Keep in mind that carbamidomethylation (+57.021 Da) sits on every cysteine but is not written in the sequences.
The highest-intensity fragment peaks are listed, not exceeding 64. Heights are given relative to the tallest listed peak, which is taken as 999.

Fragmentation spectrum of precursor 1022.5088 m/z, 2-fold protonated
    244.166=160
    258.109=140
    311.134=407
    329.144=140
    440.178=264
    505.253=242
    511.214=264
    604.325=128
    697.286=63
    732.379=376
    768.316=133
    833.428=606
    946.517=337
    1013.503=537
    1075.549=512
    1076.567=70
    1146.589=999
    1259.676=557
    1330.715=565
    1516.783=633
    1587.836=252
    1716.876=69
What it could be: {"QAQEAGEALAEITGAVAQMR": "almost certain"}
Modified residues: none | Elemental formula: C84H142N26O31S | Monoisotopic mass: 2043.0055 Da | Cleavages seen: 12 of 19 | Source protein: Methyl-accepting chemotaxis transducer (PP_2310, Q88KI0) | Residues whose order the peaks leave open: Q1-Q3, G6-E7, G14-A15, A17-R20
Matched peaks: internal QE = 258.109, b3-NH3 = 311.134, internal AQE = 329.144, b4-NH3 = 440.178, y4 = 505.253, b5-NH3 = 511.214, y5 = 604.325, b7-NH3 = 697.286, y7 = 732.379, b8-NH3 = 768.316, y8 = 833.428, y9 = 946.517, parent-H2O 2+ = 1013.503, y10 = 1075.549, y11 = 1146.589, y12 = 1259.676, y13 = 1330.715, y15 = 1516.783, y16 = 1587.836, y17 = 1716.876

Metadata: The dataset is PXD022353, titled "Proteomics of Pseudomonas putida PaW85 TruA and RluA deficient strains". Material from Pseudomonas putida KT2440 was analysed. Experimental condition: strain: PaW85 (KT2440 isogenic); material: whole cells; genotype: rluA deletion; medium: M9 glucose + casamino acids; time: mid-log phase. Protease for the digest: trypsin. Acquisition was done on LTQ Orbitrap XL.